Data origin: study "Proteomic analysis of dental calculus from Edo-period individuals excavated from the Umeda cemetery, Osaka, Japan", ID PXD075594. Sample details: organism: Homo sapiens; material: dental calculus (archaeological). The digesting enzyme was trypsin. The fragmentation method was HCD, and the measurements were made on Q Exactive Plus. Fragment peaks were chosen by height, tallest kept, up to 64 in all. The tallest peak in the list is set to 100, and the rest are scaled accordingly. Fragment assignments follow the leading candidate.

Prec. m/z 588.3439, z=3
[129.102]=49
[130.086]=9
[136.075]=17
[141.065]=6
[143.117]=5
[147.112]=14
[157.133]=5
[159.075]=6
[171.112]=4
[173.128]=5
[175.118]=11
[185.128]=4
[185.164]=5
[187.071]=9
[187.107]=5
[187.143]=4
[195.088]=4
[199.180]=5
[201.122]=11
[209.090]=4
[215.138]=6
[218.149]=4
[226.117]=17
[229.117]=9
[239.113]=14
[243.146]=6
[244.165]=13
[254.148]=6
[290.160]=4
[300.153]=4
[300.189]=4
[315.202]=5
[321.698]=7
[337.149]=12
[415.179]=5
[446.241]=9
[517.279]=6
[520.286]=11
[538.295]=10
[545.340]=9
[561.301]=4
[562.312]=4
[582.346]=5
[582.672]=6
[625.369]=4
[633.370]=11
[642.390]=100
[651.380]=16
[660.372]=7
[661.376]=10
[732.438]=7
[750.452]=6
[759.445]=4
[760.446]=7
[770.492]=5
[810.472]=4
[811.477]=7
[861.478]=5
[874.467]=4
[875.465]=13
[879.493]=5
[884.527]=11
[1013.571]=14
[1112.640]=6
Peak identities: 173.128 LS-CO internal | 175.118 y1 | 187.107 SV internal | 187.143 TL-CO internal | 201.122 LS internal | 215.138 TL internal | 229.117 VE internal | 239.113 b2 | 243.146 NK internal | 254.148 PGV internal | 300.189 LSV internal | 321.698 y6^2 | 520.286 b5-H2O | 538.295 b5 | 545.340 y5 | 582.672 precursor-NH3^3 | 625.369 y6-NH3 | 633.370 b6-H2O | 642.390 y6 | 651.380 b6 | 732.438 b7-H2O | 750.452 b7 | 770.492 y7 | 861.478 b8-H2O | 879.493 b8 | 884.527 y8 | 1013.571 y9 | 1112.640 y10
Match: HTLSVLVENKPGVLTR
How sure: 0.99
Modifications: none; Theoretical neutral mass: 1762.0101 Da; Precursor mass error: -0.1 ppm; Share of listed intensity explained: 52%; Precursor neutral mass: 1762.010 Da; Order taken from the database: H1-T2, L3-V5, G12-T15